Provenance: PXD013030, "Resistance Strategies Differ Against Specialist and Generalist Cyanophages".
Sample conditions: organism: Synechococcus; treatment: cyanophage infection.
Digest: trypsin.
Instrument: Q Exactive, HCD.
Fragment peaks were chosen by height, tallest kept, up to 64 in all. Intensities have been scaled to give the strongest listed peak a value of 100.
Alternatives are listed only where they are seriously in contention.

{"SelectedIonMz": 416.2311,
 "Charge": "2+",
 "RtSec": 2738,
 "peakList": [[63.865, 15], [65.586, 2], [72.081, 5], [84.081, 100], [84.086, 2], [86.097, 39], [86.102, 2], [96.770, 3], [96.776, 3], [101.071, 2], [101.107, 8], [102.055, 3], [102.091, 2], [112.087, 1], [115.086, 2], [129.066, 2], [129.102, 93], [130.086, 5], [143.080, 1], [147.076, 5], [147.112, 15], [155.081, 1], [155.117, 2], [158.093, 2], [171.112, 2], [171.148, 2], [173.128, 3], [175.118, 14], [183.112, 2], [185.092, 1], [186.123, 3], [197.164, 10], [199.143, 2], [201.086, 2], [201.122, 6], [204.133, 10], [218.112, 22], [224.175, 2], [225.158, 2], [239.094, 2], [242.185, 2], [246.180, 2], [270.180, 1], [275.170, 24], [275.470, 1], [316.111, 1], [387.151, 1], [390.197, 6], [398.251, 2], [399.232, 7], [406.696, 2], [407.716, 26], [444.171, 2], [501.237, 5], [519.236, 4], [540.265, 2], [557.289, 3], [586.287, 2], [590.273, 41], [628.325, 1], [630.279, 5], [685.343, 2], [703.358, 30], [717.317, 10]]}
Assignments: imm(K-NH3) 84.081, y1-H2O 129.102, y6 590.273, imm(L/I) 86.097, y7 703.358, prec-NH3^2 407.716, y3 275.170, y1 147.112, y2 204.133, a1 101.107, y4 390.197, y1-NH3 130.086, y5 519.236, imm(E) 102.055, b5 557.289, y2-H2O 186.123, b7 685.343, b2-H2O 224.175, b2-NH3 225.158, b5-NH3 540.265, b2 242.185, int(AEDA) 387.151, b6 628.325, int(AED) 316.111
Assignment: KLAEDAGK
Confidence in the match: confident, 99%
PTMs: none
Molecular formula: C35H62N10O13
Precursor error: -2.6 ppm
Matched intensity: 73%
Bond coverage: 7 of 7
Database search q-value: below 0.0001
Precursor neutral mass: 830.448 Da